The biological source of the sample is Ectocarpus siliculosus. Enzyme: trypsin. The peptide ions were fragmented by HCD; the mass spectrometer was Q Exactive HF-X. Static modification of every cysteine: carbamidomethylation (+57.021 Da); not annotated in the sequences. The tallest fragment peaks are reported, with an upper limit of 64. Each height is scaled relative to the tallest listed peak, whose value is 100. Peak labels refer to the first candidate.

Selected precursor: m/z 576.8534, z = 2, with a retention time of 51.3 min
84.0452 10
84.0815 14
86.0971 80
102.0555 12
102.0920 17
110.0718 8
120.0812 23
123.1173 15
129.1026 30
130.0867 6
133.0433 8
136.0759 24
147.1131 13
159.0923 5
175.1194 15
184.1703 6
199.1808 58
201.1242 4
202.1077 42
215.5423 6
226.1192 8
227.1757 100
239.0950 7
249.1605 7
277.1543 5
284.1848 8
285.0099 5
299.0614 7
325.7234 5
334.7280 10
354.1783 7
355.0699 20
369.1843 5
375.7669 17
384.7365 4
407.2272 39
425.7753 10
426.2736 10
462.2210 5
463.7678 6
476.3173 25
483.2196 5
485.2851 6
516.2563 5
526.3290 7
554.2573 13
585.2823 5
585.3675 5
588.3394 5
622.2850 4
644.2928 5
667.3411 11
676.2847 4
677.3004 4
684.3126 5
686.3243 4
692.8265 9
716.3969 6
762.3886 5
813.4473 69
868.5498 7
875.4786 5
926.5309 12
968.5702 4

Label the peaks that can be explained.
* 147.1131 = y1 +K
* 588.3394 = y5
* 716.3969 = y6 +Q
* 813.4473 = y7 +P
* 407.2272 = y7^2
* 926.5309 = y8 +I
* 463.7678 = y8^2
* 227.1757 = b2 +IL
* 129.1026 = y1-18
* 130.0867 = y1-17
* 199.1808 = a2
* 226.1192 = int. PQ
* 354.1783 = int. PQQ
* 483.2196 = int. PQQE
* 554.2573 = int. PQQEA
* 667.3411 = int. PQQEAI
* 84.0452 = immonium E-18
* 84.0815 = immonium K-17
* 86.0971 = immonium L/I
* 102.0555 = immonium E

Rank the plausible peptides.
ILIPQQEAIK
Confidence: firm
Alternative assignments: none

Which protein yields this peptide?
FYVE-type domain-containing protein (Esi_0399_0007, D7G093), residues 97 to 106.

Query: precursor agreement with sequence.
With a calculated m/z of 576.8530, the error comes to +0.7 ppm.

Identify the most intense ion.
Ion: b2. m/z: 227.1757. Corresponds to the first 2 residues (IL), charge 1+.

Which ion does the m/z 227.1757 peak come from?
The m/z 227.1757 peak is b2, meaning the first 2 residues (IL), charge 1+.